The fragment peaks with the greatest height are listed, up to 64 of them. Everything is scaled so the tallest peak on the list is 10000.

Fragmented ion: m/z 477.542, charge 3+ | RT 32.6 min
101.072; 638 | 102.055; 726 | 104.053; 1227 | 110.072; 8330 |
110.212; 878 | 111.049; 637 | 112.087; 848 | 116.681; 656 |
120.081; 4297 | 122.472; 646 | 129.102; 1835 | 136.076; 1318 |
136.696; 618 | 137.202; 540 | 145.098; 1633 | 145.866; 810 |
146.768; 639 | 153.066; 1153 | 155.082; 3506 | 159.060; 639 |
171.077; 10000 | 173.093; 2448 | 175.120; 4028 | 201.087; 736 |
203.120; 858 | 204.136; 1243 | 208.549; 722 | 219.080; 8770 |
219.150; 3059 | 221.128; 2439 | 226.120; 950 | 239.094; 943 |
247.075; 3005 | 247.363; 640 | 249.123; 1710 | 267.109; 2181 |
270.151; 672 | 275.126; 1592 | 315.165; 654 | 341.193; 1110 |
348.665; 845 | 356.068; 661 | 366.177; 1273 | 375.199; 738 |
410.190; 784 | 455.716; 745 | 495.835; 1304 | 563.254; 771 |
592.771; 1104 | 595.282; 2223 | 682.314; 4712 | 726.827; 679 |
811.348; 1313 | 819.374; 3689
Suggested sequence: DMVEHHSGYAER
Estimated probability: 0.99
PTMs: none; Molecular formula: C59H87N19O21S; Bonds covered: 6 of 11; Protein's organism: Leishmania tarentolae; Precursor neutral mass: 1429.604 Da; Order taken from the database: D1-M2, V3-H5, G8-Y9, A10-E11
Fragment assignments: 219.080 = a2, 110.072 = imm(H), 682.314 = y6, 175.120 = y1, 819.374 = y7, 247.075 = b2, 595.282 = y5, 136.076 = imm(Y), 366.177 = internal-VEH, 104.053 = imm(M), 592.771 = y10^2, 112.087 = imm(R-NH3), 410.190 = y7^2, 375.199 = y3, 102.055 = imm(E)

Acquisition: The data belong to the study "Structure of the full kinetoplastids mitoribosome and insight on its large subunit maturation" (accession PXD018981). The study's record names Leishmania tarentolae and Trypanosoma cruzi cruzi. Digestion protease: trypsin. Fragment spectra were generated by HCD and measured on Q Exactive.